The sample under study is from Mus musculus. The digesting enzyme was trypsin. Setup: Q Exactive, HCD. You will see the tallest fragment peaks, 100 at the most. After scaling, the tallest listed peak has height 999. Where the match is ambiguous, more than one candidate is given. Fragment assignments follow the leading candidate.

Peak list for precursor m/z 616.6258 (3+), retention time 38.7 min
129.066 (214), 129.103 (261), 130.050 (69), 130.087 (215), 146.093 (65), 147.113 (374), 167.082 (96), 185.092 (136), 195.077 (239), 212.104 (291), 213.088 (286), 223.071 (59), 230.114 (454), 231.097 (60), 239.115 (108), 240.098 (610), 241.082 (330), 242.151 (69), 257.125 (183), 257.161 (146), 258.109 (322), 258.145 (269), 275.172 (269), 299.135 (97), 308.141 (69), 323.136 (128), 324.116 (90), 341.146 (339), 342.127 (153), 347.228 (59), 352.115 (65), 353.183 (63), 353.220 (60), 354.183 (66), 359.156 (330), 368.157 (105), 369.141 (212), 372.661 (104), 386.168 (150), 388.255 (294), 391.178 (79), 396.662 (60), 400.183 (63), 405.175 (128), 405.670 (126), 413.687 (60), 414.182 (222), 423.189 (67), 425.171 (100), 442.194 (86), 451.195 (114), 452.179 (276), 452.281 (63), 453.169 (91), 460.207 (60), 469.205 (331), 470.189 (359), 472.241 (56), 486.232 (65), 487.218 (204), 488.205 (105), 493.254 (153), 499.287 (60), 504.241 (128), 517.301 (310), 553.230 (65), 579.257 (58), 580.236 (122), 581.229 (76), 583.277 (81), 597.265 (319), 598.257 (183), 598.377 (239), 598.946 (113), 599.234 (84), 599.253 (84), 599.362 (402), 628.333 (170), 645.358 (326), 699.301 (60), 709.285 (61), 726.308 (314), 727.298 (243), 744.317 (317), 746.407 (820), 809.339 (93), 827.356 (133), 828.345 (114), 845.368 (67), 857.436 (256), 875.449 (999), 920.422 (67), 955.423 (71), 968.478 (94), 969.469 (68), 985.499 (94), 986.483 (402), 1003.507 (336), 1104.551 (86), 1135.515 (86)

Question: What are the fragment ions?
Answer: 147.113 (y1) | 275.172 (y2) | 388.255 (y3) | 517.301 (y4) | 645.358 (y5) | 746.407 (y6) | 875.449 (y7) | 1003.507 (y8) | 1104.551 (y9) | 257.125 (b2) | 386.168 (b3) | 487.218 (b4) | 744.317 (b6) | 845.368 (b7) | 129.103 (y1-18) | 130.087 (y1-17) | 257.161 (y2-18) | 258.145 (y2-17) | 499.287 (y4-18) | 628.333 (y5-17) | 857.436 (y7-18) | 985.499 (y8-18) | 986.483 (y8-17) | 493.254 (y8-18^2) | 239.115 (b2-18) | 240.098 (b2-17) | 368.157 (b3-18) | 369.141 (b3-17) | 469.205 (b4-18) | 470.189 (b4-17) | 597.265 (b5-18) | 726.308 (b6-18) | 727.298 (b6-17) | 827.356 (b7-18) | 828.345 (b7-17) | 212.104 (int TQ-18) | 213.088 (int ET-18) | 230.114 (int TQ) | 231.097 (int ET) | 242.151 (int LQ) | 258.109 (int QE) | 341.146 (int QET-18) | 359.156 (int QET) | 460.207 (int TQET) | 472.241 (int TQEL)

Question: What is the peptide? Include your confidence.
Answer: QQETQETQETQELQK (confidence 0.99)

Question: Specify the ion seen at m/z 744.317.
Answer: mz=744.317; ion=b6; description=the first 6 residues (QQETQE), charge 1+

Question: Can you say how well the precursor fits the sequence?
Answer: The calculated m/z is 616.6254, so the error is +0.6 ppm.

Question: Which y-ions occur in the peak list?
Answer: y1, y2, y3, y4, y5, y6, y7, y8 and y9.